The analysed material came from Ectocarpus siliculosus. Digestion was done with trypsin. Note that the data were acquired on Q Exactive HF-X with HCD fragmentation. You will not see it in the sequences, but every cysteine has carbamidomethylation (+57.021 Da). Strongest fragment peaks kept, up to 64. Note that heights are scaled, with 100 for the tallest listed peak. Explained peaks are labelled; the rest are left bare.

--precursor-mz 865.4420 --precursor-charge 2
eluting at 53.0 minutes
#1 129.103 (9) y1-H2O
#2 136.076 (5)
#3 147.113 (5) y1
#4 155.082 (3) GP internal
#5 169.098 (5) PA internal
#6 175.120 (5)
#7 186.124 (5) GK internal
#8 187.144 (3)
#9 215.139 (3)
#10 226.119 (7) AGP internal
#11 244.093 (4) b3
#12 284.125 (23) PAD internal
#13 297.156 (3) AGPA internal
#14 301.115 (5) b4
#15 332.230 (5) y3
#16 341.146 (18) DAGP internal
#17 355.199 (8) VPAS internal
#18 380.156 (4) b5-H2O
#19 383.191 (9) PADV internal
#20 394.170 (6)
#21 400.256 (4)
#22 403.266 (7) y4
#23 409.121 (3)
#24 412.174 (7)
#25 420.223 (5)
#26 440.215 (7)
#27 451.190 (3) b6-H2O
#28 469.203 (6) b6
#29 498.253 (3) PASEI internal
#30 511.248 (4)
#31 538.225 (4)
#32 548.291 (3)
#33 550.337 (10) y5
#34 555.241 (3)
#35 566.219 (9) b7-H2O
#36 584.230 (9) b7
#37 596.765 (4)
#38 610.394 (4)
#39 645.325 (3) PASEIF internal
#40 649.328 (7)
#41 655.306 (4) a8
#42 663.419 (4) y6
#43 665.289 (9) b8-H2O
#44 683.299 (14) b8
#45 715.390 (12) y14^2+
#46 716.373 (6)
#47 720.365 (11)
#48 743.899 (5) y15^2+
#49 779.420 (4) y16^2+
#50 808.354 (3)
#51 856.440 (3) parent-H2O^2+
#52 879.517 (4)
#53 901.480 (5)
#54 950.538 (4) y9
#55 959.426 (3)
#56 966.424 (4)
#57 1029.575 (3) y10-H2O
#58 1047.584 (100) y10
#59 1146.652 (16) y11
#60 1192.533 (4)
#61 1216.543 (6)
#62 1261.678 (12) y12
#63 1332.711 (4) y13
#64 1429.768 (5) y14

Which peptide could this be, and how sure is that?
GDAGPADVPASEIFAGKK
Confidence: 0.99

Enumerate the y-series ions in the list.
y1, y3, y4, y5, y6, y9, y10, y11, y12, y13, y14, y15 and y16.